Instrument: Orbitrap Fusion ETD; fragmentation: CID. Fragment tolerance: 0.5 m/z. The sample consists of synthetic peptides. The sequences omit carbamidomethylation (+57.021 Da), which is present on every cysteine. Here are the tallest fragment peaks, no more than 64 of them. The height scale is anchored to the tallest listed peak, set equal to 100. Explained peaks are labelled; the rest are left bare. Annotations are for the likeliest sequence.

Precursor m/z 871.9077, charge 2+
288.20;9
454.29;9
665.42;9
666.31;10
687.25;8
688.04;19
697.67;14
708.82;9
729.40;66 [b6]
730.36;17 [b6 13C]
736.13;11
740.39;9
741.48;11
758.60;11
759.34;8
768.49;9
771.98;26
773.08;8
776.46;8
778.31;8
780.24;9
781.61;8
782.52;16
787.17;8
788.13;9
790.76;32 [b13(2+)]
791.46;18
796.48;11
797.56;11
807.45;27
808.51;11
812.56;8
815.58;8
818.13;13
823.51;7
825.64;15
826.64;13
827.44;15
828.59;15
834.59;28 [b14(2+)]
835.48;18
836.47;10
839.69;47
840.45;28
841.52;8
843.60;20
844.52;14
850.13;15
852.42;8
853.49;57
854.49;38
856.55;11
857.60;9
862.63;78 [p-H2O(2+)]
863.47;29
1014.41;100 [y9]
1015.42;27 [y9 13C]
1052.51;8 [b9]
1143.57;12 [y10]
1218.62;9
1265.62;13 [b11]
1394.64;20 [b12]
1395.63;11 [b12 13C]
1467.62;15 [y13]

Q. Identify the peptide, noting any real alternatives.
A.
1. M(+15.99)KPNIEPPENVEWSG, probability 0.99

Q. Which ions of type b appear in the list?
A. b6, b9, b11, b12, b13 and b14.

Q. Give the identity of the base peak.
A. The ion y9 gives the peak at m/z 1014.41; it corresponds to the last 9 residues (PPENVEWSG), charge 1+.